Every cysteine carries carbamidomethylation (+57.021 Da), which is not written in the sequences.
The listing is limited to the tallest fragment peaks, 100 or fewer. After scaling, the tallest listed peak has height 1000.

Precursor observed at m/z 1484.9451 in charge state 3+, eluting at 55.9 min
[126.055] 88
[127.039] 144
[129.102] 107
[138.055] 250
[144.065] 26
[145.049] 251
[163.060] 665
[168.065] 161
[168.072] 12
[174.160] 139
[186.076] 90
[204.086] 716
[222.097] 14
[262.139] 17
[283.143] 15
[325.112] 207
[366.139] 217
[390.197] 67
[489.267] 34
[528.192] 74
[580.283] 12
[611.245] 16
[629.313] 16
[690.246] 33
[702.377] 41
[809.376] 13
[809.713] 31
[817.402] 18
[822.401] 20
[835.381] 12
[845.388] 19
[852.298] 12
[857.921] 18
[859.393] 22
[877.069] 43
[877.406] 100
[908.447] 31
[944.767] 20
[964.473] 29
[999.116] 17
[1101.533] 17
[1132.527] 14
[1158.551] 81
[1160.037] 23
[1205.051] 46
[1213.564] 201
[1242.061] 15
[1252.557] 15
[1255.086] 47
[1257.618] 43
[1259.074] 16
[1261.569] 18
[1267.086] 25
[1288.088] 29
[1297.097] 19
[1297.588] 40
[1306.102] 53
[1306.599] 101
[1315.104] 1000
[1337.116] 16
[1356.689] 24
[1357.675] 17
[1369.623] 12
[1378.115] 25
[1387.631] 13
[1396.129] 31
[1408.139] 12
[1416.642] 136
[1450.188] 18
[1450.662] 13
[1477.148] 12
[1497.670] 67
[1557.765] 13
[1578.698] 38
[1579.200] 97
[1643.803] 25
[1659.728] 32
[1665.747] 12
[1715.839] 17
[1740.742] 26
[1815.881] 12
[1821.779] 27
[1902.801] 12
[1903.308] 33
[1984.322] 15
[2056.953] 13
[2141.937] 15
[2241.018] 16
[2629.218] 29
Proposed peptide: YFGN(+2026.69)ETASAEVVGHFDNVVGADK (highly likely)
Modifications: an N-glycan of composition HexNAc2Hex10 on N4
Theoretical neutral mass: 4451.8056 Da
Annotation: y1-H2O 129.102 | oxonium HexNAc fragment 138.055 | oxonium HexNAc fragment 144.065 | oxonium HexNAc-2H2O 168.065 | oxonium HexNAc-H2O 186.076 | oxonium HexNAc 204.086 | y2 262.139 | a2 283.143 | oxonium HexHexNAc 366.139 | y4 390.197 | y5 489.267 | oxonium Hex2HexNAc 528.192 | b5 611.245 | y12^2 629.313 | y7 702.377 | Y0^3 809.376 | Y0^3 isotope 809.713 | y8 817.402 | y16^2 822.401 | y17^2 857.921 | Y1^3 877.069 | Y1^3 isotope 877.406 | y18^2 908.447 | Y2^3 944.767 | y9 964.473 | y10 1101.533 | y11 1158.551 | Y0^2 1213.564 | y12 1257.618 | Y1^2 1315.104 | y13 1356.689 | Y2^2 1416.642 | Y3^2 1497.670 | Y4^2 1578.698 | Y4^2 isotope 1579.200 | y16 1643.803 | Y5^2 1659.728 | y18 1815.881 | b17-NH3 1821.779 | Y1 2629.218

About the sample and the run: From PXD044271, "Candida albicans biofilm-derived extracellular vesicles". The sample was sourced from Candida albicans. The sample: strain: SC5314; material: biofilm-derived extracellular vesicles; medium: RPMI 1640 with HEPES; time: 48 h biofilm growth. The peptides come from proteins digested with trypsin. MS instrument: Q Exactive HF.